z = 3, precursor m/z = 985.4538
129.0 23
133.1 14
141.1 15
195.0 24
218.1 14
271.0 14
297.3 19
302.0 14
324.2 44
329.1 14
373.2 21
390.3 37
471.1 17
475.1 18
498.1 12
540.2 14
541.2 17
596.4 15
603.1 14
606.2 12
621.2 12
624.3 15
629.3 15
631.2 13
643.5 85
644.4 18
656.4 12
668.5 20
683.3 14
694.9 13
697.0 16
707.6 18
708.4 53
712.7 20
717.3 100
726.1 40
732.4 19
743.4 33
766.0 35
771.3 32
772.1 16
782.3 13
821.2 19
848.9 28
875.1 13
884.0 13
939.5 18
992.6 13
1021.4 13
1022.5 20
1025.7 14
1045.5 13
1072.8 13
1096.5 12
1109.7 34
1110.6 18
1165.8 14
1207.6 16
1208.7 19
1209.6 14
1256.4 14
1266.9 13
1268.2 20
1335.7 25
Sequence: ANTLSHFPVEC(cam)PAPPEPAQTS(ph)PGVSQR (prob. 90%) or ANTLSHFPVEC(cam)PAPPEPAQT(ph)SPGVSQR (prob. 10%)
Localization is not certain.
Chemical formula: C124H193N36O44PS | Calculated mass: 2953.3430 Da | Precursor mass error: -1.2 ppm | Share of listed intensity explained: 42% | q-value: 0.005
Annotated peaks (best match): y3-NH3+ (373.2) | y3+ (390.3) | a6+ (596.4) | b6+ (624.3) | y6+ (643.5) | y6+ 13C (644.4) | y13-H3PO4++ or b12-H2O++ (668.5) | y13-H2O++ (708.4) | y13++ or y14-H3PO4++ (717.3) | a7+ (743.4) | y14++ (766.0) | b7+ (771.3) | b19++ or y9-NH3+ (1022.5) | b10+ (1096.5) | y11-H3PO4+ (1109.7) | y11+ (1207.6) | b12-H2O+ or y13-H3PO4+ (1335.7)

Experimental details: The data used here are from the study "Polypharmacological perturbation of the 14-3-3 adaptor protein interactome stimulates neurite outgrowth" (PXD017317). This one is from Rattus norvegicus. Conditions of this sample: material: cortical neuron lysate; time: 7 days in vitro; extract: GST-14-3-3 epsilon pull-down. The digest was prepared with trypsin. Spectra from Orbitrap Fusion. Low-resolution MS/MS; allow 0.5 m/z on fragment masses.